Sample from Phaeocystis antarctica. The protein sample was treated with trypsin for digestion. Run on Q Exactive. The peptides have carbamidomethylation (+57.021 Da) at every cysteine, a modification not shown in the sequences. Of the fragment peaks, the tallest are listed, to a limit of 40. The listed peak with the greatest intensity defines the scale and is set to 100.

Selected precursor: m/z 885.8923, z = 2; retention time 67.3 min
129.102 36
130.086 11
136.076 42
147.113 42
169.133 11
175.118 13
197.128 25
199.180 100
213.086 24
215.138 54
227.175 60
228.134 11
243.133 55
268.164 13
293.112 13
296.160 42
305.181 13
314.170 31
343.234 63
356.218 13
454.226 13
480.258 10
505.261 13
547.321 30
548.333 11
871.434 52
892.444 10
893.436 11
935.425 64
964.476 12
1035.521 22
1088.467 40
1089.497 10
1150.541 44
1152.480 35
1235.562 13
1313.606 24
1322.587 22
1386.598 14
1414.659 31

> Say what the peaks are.
y1 at 147.113, y3 at 305.181, y5 at 505.261, y8 at 935.425, y10 at 1152.480, b2 at 243.133, b3 at 314.170, y1-H2O at 129.102, y1-NH3 at 130.086, y8-CH4SO at 871.434, y12-CH4SO at 1322.587, b3-H2O at 296.160, b5-H2O at 454.226, a2 at 215.138

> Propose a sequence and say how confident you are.
ELAASFGCPWM[Oxidation]EASAK - near certain, 99%

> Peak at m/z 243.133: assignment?
m/z 243.133: b2, the first 2 residues (EL), charge 1+.

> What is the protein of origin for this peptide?
Ras-like protein (PANT1444_LOCUS12511, A0A7S0HL94), residues 145 to 160.